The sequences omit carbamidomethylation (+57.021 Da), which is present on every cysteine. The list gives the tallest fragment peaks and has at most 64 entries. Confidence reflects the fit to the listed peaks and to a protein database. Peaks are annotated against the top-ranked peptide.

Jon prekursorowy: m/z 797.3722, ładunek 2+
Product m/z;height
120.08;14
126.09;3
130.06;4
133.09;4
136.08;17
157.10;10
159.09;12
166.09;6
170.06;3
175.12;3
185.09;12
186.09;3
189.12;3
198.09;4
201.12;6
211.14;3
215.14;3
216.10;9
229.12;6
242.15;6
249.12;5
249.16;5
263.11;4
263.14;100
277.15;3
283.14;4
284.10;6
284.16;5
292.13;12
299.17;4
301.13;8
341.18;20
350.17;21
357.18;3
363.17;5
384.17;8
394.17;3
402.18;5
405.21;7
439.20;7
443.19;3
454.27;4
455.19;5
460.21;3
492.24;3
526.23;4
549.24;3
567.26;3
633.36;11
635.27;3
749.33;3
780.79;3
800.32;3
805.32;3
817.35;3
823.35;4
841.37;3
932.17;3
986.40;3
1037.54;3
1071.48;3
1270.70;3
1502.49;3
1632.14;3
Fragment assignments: y1 at 166.09, y2 at 263.14, y3 at 350.17, b2 at 301.13, b3 at 402.18, b4 at 549.24, y4-H2O at 460.21, b2-NH3 at 284.10, b3-H2O at 384.17, b6-NH3 at 823.35, b7-NH3 at 986.40, int. SP-CO at 157.10, int. SP at 185.09, int. NT-H2O at 198.09, int. NT at 216.10, int. LQ at 242.15, int. TF at 249.12, int. YL-CO at 249.16, int. YL at 277.15, int. YQ at 292.13, int. NTF at 363.17, int. QYL at 405.21, int. FYQ at 439.20, int. YQY at 455.19, int. YLQS at 492.24, imm. F at 120.08, imm. Y at 136.08, imm. W at 159.09
ID: WNTFYQYLQSPF
Match probability: 99%
Mods: none | Formula: C79H100N16O20 | Calculated mass: 1592.7300 Da | Mass error: -0.1 ppm | Bonds covered: 6 of 11 | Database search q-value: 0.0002 | Precursor neutral mass: 1592.730 Da | Specificity: one end was not made by the enzyme | Order not fixed by the main ion series: W1-N2, Y5-Q9

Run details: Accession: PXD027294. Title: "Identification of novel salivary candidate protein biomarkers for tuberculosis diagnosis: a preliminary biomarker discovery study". The biological source of the sample is Homo sapiens. Experimental condition: material: saliva. The protease here was trypsin. Data were collected with HCD fragmentation on Q Exactive.